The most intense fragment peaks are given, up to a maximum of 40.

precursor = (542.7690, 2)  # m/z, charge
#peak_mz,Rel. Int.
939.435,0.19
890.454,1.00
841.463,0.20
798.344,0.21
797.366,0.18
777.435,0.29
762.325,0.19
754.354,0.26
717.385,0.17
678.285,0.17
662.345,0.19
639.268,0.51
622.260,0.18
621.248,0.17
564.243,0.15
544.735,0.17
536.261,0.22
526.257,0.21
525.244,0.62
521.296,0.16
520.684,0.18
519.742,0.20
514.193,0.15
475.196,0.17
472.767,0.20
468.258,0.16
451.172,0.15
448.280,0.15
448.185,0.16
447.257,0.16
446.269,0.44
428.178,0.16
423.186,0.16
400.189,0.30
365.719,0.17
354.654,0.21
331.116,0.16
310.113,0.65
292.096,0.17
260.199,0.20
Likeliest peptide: GHDLSEWLK
Reliability: high
PTMs: none; Calculated monoisotopic mass: 1083.5349 Da; Matched intensity: 34%; Bonds covered: 5 of 8; Residues whose order the peaks leave open: G1-H2, S5-E6, L8-K9
Annotated peaks: y2 at 260.199 | b3-H2O at 292.096 | b3 at 310.113 | y3 at 446.269 | b6-H2O at 621.248 | b6 at 639.268 | y5 at 662.345 | y7 at 890.454

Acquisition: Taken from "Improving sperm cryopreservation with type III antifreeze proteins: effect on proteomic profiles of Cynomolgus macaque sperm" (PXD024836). Recorded for this sample: organism: Macaca fascicularis; material: sperm. Digested with trypsin. The instrument used was timsTOF Pro.